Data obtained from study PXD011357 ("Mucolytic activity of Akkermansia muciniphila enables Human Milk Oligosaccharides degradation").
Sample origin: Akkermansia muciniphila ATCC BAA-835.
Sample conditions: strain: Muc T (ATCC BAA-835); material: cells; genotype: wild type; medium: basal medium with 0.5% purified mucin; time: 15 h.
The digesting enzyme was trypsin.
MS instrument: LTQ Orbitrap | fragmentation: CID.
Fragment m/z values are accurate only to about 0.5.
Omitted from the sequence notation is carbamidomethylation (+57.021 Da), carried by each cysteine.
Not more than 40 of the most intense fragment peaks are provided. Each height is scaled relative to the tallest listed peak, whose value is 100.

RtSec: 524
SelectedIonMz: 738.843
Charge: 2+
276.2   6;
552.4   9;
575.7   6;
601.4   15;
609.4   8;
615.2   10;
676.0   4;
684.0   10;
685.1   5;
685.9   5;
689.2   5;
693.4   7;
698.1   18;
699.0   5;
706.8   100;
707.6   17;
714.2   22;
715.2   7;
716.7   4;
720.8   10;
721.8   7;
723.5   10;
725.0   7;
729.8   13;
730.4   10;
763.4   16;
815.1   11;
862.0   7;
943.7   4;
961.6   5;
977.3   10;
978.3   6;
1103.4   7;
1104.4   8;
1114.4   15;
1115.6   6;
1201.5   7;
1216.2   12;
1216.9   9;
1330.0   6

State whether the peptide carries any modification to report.
The answer is yes: oxidation on M1.

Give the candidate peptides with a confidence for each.
M[Oxidation]QSHDVTSSNINK
Match probability: 99%
Could also be: none close

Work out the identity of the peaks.
276.2 b2, 552.4 b10++, 601.4 y11++, 615.2 b5, 714.2 b6, 715.2 b6 13C, 729.8 precursor-H2O++, 763.4 y7, 815.1 b7, 977.3 y9, 978.3 y9 13C, 1103.4 b10, 1114.4 y10, 1201.5 y11, 1216.2 b11

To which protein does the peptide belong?
site-specific DNA-methyltransferase (adenine-specific) (Amuc_1521, B2ULF5), residues 6 to 18.